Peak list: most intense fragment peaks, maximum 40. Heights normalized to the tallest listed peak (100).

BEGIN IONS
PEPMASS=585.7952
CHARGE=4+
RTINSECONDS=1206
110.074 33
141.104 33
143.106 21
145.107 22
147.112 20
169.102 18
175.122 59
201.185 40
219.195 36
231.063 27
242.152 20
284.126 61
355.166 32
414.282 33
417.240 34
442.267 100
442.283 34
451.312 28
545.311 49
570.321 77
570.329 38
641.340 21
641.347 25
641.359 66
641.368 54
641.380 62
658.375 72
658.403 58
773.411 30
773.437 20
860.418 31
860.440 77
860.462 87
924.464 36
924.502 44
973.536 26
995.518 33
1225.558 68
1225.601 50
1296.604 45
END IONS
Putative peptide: (+304.21)-HQAPADANDAALSDLQLER picked at isotope +1
P(correct): 0.45
Close rivals: (+304.21)-HQAPADAN(+0.98)DAALSDLQLER (prob. 0.20); (+304.21)-HQAPADAN(+0.98)DAAISDLQLER (prob. 0.20)
Neutral mass: 2339.152 Da (M+1 peak)
Interpreted peaks for the first candidate: 110.074 is imm(H); 175.122 is y1; 414.282 is a1; 417.240 is y3; 442.267 is b1; 545.311 is y4; 570.329 is b2; 641.359 is y5-NH3; 641.368 is b3; 658.375 is y5; 773.411 is y6; 860.440 is y7; 924.502 is b6; 973.536 is y8; 995.518 is b7

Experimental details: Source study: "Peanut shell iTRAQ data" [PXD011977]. The biological source of the sample is Arachis hypogaea. Sample conditions: run type: fraction series; material: shell; extract: high-pH reversed-phase peptide fraction; itraq channels: mixed treatment conditions. Enzymatic digestion was performed using trypsin. Spectrometer: TripleTOF 5600.